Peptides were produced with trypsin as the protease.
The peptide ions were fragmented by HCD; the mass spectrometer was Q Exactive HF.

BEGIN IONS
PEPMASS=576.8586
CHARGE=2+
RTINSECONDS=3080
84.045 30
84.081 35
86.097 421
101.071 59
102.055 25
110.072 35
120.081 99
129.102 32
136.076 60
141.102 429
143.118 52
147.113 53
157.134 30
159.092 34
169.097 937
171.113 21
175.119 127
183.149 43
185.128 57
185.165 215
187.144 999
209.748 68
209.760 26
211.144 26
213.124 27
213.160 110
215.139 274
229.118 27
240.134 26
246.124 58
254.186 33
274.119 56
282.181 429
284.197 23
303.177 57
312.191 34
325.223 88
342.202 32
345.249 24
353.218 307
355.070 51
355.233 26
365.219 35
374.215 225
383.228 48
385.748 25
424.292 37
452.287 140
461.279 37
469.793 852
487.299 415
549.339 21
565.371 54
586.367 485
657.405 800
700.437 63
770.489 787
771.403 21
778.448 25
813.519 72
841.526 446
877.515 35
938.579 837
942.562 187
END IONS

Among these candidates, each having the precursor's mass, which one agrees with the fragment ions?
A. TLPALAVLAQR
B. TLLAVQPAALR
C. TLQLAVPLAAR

Candidate A. Matched b and y ions per candidate: 14 for A, 4 for B and 4 for C.

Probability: 0.99
Matched peaks:
175.119: y1
303.177: y2
374.215: y3
487.299: y4
586.367: y5
657.405: y6
770.489: y7
385.748: y7++
841.526: y8
938.579: y9
469.793: y9++
215.139: b2
312.191: b3
383.228: b4
461.279: y9-NH3++
365.219: b4-H2O
549.339: b6-H2O
187.144: a2
284.197: a3
355.233: a4
141.102: internal PA-CO
143.118: internal AV-CO
157.134: internal AL-CO
169.097: internal PA
171.113: internal AV
183.149: internal LP-CO
185.128: internal AL
185.165: internal VL-CO
211.144: internal LP
213.160: internal VL
282.181: internal LPA
353.218: internal PALA
452.287: internal PALAV
565.371: internal PALAVL
84.045: imm. Q-NH3
86.097: imm. L/I
101.071: imm. Q